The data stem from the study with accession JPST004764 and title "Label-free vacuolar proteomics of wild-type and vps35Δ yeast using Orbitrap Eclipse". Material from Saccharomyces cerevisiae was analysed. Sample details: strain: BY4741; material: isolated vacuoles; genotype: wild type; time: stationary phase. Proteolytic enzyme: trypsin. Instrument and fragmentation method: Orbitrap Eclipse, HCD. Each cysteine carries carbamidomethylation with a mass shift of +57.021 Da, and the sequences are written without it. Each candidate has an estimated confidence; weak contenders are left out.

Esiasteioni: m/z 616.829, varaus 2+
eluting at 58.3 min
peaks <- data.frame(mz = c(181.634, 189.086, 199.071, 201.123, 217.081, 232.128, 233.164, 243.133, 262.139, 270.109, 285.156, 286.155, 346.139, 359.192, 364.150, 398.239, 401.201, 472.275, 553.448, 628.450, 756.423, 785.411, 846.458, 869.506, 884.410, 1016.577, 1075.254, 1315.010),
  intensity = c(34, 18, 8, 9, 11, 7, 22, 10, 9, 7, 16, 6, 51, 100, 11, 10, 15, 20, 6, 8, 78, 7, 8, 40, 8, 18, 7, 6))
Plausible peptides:
* DTFLGNLLPDK	99%
Modifications: none; Molecular formula: C56H89N13O18; Calculated monoisotopic mass: 1231.6449 Da; Bonds covered: 6 of 10; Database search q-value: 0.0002; From protein: Tricalbin-2 (TCB2, P48231); Species: Saccharomyces cerevisiae; Measured neutral mass: 1231.643 Da; Order taken from the database: D1-T2, G5-L7, D10-K11
Labelled peaks: 262.139 is y2, 359.192 is y3, 472.275 is y4, 756.423 is y7, 869.506 is y8, 1016.577 is y9, 217.081 is b2, 364.150 is b3, 199.071 is b2-H2O, 346.139 is b3-H2O, 189.086 is a2, 285.156 is internal LGN, 398.239 is internal LGNL